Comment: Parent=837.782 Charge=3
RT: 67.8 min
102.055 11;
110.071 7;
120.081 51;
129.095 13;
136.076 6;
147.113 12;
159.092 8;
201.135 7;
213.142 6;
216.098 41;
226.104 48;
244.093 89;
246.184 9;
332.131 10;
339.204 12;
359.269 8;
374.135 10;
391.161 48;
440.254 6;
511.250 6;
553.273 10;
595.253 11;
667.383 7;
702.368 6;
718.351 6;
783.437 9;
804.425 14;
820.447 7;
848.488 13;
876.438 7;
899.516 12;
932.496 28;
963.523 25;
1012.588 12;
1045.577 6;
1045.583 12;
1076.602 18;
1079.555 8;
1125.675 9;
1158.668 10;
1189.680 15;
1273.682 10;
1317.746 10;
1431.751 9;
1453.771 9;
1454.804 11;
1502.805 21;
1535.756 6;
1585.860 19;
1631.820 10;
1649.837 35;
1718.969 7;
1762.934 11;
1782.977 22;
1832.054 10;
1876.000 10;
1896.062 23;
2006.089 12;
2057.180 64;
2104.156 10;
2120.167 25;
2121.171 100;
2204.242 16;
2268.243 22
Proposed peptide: NEFPQLTVQHQLIDSAAM[+15.9949]ILVK (high)
Modified residues: oxidation on M18 | Molecular formula: C112H183N29O34S | Monoisotopic mass: 2510.3203 Da | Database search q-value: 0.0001 | Neutral mass: 2510.324 Da | Order taken from the database: N1-E2, P4-Q5, T7-Q9, S15-I19
Identified fragments: immonium E (102.055); immonium H (110.071); immonium F (120.081); y1 (147.113); a2 (216.098); b2 (244.093); y2 (246.184); PQL internal (339.204); y3 (359.269); b3-17 (374.135); b3 (391.161); y8 (848.488); y9-64 (899.516); y9 (963.523); y10 (1076.602); y11 (1189.680); y12 (1317.746); y13 (1454.804); y16-64 (1718.969); y16 (1782.977); y17-64 (1832.054); y17 (1896.062); y19-64 (2057.180); y19-17 (2104.156); y19 (2121.171); y20-64 (2204.242); y20 (2268.243)

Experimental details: Proteolysis: trypsin.